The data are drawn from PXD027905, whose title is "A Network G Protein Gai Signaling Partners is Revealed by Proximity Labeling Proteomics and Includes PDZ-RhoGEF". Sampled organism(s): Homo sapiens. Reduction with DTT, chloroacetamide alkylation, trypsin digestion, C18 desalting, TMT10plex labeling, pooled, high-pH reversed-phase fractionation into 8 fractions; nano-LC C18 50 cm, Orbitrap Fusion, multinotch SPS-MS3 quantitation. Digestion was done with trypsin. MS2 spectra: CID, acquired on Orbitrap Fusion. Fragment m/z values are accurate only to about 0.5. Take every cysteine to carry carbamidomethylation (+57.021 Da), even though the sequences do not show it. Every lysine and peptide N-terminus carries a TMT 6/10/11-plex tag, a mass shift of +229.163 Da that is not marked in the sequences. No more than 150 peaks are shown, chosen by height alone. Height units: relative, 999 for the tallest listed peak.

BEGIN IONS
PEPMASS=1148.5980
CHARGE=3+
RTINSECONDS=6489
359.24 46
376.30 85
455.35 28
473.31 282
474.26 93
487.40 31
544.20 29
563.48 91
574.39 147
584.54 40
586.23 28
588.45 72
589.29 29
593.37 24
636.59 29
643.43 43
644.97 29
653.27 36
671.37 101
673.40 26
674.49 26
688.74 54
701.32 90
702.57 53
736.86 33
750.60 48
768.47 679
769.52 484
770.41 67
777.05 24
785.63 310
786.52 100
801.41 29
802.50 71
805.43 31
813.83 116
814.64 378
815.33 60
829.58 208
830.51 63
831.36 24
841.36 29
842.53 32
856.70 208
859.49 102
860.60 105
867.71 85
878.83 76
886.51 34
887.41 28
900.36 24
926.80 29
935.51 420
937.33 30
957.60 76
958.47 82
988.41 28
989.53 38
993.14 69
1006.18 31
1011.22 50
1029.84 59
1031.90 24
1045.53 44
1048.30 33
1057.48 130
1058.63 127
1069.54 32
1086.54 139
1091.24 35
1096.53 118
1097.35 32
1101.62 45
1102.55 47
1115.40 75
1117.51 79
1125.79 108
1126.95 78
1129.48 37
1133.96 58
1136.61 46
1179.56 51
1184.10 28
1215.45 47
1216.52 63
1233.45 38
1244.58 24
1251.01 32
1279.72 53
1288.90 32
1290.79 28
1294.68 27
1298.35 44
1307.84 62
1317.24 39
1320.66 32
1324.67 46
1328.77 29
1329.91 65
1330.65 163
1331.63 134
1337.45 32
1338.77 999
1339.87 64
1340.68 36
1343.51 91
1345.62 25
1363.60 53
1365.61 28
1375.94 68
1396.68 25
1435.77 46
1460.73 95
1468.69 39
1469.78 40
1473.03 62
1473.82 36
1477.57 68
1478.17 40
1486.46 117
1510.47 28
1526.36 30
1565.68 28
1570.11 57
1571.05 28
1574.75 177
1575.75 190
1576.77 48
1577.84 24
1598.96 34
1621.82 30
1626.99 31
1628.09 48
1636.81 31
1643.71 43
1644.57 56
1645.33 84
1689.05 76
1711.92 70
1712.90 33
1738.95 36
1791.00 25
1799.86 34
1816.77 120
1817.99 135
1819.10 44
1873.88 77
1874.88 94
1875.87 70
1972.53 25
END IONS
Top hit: no peptide assigned
Precursor neutral mass: 3442.772 Da